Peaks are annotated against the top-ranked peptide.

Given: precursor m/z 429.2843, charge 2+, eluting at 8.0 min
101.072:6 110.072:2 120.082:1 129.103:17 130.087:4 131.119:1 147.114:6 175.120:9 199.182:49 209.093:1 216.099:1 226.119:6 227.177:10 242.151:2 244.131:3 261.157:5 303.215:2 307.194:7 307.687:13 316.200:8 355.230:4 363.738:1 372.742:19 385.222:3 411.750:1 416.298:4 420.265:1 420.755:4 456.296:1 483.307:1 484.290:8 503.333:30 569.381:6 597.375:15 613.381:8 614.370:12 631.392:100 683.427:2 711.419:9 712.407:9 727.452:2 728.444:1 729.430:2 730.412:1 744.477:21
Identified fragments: 101.072 [Q immonium], 175.120 [y1+], 199.182 [a2+], 216.099 [QS internal], 227.177 [b2+], 242.151 [IQ internal], 303.215 [y2+], 307.194 [y5-H2O++], 307.687 [y5-NH3++], 316.200 [y5++], 363.738 [y6-H2O++], 372.742 [y6++], 416.298 [y3+], 503.333 [y4+], 613.381 [y5-H2O+], 614.370 [y5-NH3+], 631.392 [y5+], 727.452 [y6-NH3+], 744.477 [y6+]
First choice: IIQSLKR
Match confidence: 0.95
Chemical formula: C38H72N12O10
Calculated monoisotopic mass: 856.5494 Da
Mass error: +5.4 ppm
Explained intensity: 72%
Precursor neutral mass: 856.554 Da
Order not shown by the fragments: none

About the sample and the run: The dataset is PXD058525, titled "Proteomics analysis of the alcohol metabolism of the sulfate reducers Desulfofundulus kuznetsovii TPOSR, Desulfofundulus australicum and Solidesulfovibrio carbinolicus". The digesting enzyme was trypsin. Mass spectrometer Orbitrap Exploris 480, fragmentation HCD.